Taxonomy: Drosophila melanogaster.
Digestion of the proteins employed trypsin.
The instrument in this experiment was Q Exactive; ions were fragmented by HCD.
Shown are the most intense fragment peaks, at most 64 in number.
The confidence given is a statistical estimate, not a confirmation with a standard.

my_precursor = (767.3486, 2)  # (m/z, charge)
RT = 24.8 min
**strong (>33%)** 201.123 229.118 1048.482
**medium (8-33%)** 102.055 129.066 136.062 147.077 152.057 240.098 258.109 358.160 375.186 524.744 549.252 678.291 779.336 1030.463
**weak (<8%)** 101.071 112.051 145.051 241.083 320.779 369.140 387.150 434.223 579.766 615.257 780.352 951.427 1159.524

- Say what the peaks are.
  - 1048.482: y(10)
- 229.118: b(2)
- 201.123: a(2)
- 240.098: internal EQ-H2O
- 358.160: b(3)
- 779.336: y(7)
- 258.109: internal EQ
- 524.744: y(10)²⁺
- 678.291: y(6)
- 1030.463: y(10)-H2O
- 549.252: y(5)
- 102.055: imm. E
- 579.766: y(11)-H2O²⁺
- 369.140: internal EEQ-H2O
- 101.071: imm. Q
- 387.150: internal EEQ
- 1159.524: y(11)-NH3
- 951.427: y(9)
- 434.223: y(4)

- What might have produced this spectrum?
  {"VEEQPTATEDATDK": "99%"}

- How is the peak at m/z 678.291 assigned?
  m/z 678.291 is identified as y(6), representing the last 6 residues (EDATDK), charge 1+.

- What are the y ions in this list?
  y4, y5, y6, y7, y9 and y10.